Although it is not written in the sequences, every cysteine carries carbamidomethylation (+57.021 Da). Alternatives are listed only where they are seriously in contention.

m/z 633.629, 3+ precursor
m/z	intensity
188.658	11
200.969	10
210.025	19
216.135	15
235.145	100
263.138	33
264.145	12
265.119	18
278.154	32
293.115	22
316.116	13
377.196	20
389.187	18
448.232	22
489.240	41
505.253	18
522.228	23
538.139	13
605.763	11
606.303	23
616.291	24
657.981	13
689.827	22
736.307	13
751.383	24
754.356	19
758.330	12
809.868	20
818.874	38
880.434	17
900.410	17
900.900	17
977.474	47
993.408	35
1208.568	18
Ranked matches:
* VYEEGLSKEQDVDEMK, 0.99
Modifications: none
Formula: C80H127N19O32S
Theoretical neutral mass: 1897.8615 Da
Order not shown by the fragments: G5-L6, S7-K8, E9-Q10, D11-V12, D13-E14, M15-K16
Ions assigned:
SK internal 216.14
a2 235.15
b2 263.14
YE-28 internal 265.12
y2 278.15
YE internal 293.12
EEG internal 316.12
y3-18 389.19
y4 522.23
y12^2 689.83
y6 736.31
y13^2 754.36
y14-18^2 809.87
y14^2 818.87
y15^2 900.41
y8 993.41
y10 1208.57

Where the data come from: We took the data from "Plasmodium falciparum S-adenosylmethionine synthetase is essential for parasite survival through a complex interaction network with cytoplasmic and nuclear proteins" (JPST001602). Sample conditions: organism: Plasmodium falciparum; strain: NF54; extract: streptavidin pull-down of biotinylated proteins; method: nanoLC-MS/MS Orbitrap Exploris 480 DDA positive mode. The peptides come from proteins digested with trypsin. The technique used to fragment the peptides was HCD.